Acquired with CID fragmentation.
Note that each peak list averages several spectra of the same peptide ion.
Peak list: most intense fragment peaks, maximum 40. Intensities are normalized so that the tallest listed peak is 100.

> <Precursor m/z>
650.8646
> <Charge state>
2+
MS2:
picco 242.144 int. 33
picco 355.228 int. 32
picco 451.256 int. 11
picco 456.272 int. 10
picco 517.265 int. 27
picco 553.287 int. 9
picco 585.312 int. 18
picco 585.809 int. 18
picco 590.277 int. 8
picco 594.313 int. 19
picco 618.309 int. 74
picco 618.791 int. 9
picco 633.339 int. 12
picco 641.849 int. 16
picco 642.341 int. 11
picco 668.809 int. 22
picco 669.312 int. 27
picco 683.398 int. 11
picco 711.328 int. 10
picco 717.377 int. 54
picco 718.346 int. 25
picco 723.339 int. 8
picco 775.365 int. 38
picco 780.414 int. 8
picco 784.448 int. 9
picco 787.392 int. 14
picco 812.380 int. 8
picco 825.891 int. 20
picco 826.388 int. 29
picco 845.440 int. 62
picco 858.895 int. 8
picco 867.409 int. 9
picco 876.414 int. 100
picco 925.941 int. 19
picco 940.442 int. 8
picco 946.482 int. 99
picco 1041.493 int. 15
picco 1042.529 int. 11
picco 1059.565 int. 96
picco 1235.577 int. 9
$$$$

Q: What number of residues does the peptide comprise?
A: It has 12 residues.

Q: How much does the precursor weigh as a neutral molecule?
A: 1299.715 Da, from (m/z − 1.00728) × 2.

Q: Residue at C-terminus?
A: R, that is, arginine.

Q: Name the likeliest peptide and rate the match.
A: IQLTQVTGEGVR (almost certain, 99%)

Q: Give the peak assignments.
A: 242.144 b2; 355.228 b3; 456.272 b4; 517.265 y5; 585.312 y11-H2O²⁺; 585.809 y11-NH3²⁺; 594.313 y11²⁺; 618.309 y6; 641.849 parent-H2O²⁺; 642.341 parent-NH3²⁺; 683.398 b6; 717.377 y7; 784.448 b7; 845.440 y8; 946.482 y9; 1042.529 y10-NH3; 1059.565 y10

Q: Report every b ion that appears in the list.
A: b2, b3, b4, b6 and b7.